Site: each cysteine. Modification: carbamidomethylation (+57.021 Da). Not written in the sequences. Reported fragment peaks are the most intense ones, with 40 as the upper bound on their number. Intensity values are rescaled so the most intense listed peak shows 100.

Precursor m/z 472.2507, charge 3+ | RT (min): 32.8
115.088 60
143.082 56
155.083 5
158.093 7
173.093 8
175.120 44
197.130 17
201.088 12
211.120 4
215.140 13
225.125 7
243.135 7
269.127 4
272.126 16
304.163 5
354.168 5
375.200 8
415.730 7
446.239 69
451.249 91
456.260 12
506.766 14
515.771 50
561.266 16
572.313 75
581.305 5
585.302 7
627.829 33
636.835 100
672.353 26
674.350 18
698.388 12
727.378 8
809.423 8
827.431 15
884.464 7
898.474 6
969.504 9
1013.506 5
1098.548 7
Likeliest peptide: AAELEARLDAAER, probability 0.99
Modifications: none
Molecular formula: C58H99N19O22
Calculated mass: 1413.7212 Da
Share of listed intensity explained: 88%
Bond coverage: 12 of 12
Protein's organism: Homo sapiens
Identified fragments: 115.088 -> a2, 143.082 -> b2, 158.093 -> y1-NH3, 173.093 -> int(AE-CO), 175.120 -> y1, 201.088 -> int(AE), 215.140 -> int(EL-CO), 225.125 -> int(EL-H2O), 243.135 -> int(EL), 272.126 -> b3, 304.163 -> y2, 375.200 -> y3, 415.730 -> y7^2, 446.239 -> y4, 451.249 -> y8^2, 456.260 -> int(ARLD), 506.766 -> y9-H2O^2, 515.771 -> y9^2, 561.266 -> y5, 572.313 -> y10^2, 627.829 -> y11-H2O^2, 636.835 -> y11^2, 672.353 -> y12^2, 674.350 -> y6, 884.464 -> y8-NH3, 969.504 -> b9, 1013.506 -> y9-NH3

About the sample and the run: The origin of the sample is Homo sapiens. Enzyme used for proteolysis: trypsin. Fragmentation was done with HCD.